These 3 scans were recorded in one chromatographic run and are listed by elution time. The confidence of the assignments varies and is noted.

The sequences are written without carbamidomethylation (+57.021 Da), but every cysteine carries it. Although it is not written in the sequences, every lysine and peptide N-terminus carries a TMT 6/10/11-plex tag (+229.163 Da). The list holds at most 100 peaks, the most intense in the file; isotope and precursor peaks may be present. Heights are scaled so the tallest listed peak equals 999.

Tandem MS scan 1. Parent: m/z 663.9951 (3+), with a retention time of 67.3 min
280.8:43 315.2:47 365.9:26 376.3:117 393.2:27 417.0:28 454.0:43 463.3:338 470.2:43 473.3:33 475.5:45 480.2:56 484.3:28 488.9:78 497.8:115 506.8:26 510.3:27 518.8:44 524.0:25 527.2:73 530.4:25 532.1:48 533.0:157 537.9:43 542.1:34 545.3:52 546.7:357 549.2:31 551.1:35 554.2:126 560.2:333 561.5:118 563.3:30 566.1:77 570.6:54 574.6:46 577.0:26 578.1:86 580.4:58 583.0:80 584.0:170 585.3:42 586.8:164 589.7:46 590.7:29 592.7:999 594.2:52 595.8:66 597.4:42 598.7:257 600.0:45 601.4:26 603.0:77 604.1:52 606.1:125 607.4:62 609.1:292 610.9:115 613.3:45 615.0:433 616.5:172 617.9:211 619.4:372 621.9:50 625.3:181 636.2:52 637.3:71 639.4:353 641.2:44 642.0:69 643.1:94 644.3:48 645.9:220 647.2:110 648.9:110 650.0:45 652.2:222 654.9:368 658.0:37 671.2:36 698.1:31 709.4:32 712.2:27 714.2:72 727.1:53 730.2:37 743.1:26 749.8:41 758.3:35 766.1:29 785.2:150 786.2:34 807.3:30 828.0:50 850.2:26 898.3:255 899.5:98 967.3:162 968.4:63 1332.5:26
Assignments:
376.3: y1
463.3: y2
497.8: y7-H3PO4++
533.0: b9-H3PO4++ or b8++
546.7: y7++
554.2: y8-H3PO4++
560.2: y3
583.0: b10-H3PO4++
585.3: b4
589.7: y9-H3PO4++
714.2: b5
727.1: y4
785.2: b6
786.2: b6 iso1
898.3: b7
899.5: b7 iso1
967.3: b8-H3PO4
968.4: b8-H3PO4 iso1
1332.5: b11-H3PO4
Top candidate: LAGNEALS[+79.9663]PTS[+79.9663]PSK
P(correct): 95%
Precursor mass error: +0.4 ppm | Share of listed intensity explained: 25% | Bond coverage: 8 of 13 | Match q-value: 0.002 | Protein: Proline and serine-rich protein 2 (Proser2, Q8C5R2)

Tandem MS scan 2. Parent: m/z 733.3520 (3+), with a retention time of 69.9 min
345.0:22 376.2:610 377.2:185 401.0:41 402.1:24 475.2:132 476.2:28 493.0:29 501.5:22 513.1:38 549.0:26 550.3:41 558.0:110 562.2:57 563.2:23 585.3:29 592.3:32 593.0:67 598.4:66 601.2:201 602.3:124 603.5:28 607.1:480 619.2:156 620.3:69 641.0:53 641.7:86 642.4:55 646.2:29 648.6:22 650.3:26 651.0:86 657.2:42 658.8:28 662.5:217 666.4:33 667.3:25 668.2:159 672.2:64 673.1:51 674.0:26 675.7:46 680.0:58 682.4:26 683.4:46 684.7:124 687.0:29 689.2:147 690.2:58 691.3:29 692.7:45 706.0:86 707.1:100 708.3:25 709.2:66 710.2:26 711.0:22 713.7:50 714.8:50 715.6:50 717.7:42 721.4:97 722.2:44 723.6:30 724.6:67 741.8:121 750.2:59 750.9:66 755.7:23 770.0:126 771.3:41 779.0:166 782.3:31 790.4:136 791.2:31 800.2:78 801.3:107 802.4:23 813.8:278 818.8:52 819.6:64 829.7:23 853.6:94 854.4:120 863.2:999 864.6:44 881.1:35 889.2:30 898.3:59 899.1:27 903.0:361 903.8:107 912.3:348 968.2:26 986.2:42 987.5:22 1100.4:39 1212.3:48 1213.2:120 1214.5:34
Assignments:
376.2: y1
377.2: y1 iso1
475.2: y2
476.2: y2 iso1
558.0: b9-H3PO4++ or y9-H3PO4++
562.2: y3
563.2: y3 iso1
601.2: y4-H2O
607.1: y9++ or b9++
619.2: y4
620.3: y4 iso1
641.7: y10-H2O++ or b10-H3PO4++
651.0: y10++
706.0: b11-H3PO4++
707.1: y11++
741.8: y12-H2O++ or b12-H3PO4++
770.0: b13-H3PO4++
790.4: b12++
801.3: y6-H2O
813.8: b14-H3PO4++
863.2: b15-H3PO4++
898.3: b6
903.0: b15-H2O++
912.3: b15++
Top candidate: TAS[+79.9663]ESISNLS[+79.9663]EAGSVK
P(correct): 60%
Runners-up: TASES[+79.9663]ISNLS[+79.9663]EAGSVK (confidence 20%); T[+79.9663]ASESISNLS[+79.9663]EAGSVK (confidence 10%)
Protein: CAP-Gly domain-containing linker protein 1 (Clip1, Q922J3)

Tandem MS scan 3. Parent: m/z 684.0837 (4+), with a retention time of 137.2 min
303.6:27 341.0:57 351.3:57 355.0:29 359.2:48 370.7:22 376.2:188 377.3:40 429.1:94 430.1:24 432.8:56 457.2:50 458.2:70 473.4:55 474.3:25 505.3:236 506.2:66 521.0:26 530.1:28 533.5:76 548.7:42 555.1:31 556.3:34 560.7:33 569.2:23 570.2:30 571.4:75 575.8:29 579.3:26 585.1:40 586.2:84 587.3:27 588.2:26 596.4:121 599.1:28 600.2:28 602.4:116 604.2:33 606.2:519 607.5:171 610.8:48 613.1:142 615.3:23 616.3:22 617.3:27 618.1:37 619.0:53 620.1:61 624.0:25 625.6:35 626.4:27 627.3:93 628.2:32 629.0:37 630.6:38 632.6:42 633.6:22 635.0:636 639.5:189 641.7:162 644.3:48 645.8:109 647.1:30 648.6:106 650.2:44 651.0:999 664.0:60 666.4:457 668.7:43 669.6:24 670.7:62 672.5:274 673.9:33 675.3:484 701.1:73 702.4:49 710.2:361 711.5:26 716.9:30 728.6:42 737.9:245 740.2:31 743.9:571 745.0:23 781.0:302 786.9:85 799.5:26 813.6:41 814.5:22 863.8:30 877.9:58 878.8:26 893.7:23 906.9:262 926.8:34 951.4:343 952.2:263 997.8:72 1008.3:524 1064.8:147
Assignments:
376.2: y1
377.3: y1 iso1
457.2: b2
505.3: y2
506.2: y2 iso1
606.2: y3
639.5: b9-H3PO4++
951.4: b6 or b13++
1008.3: b14++
1064.8: b15++
Top candidate: INPYM[+15.9949]SS[+79.9663]PCHIEM[+15.9949]ILTEK
P(correct): 60%
Runners-up: INPYM[+15.9949]S[+79.9663]SPCHIEM[+15.9949]ILTEK (confidence 35%)

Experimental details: The sample under study is from Mus musculus. The sample: strain: Collaborative Cross strains (mixed in multiplex); material: liver; treatment: fasted 6 hours; extract: Fe-NTA phosphopeptide enrichment; multiplexed samples: male and female mice of 58 Collaborative Cross strains plus pooled reference. Digest: trypsin. Acquired with CID fragmentation. Fragments were measured at unit resolution, so match them within 0.5 m/z.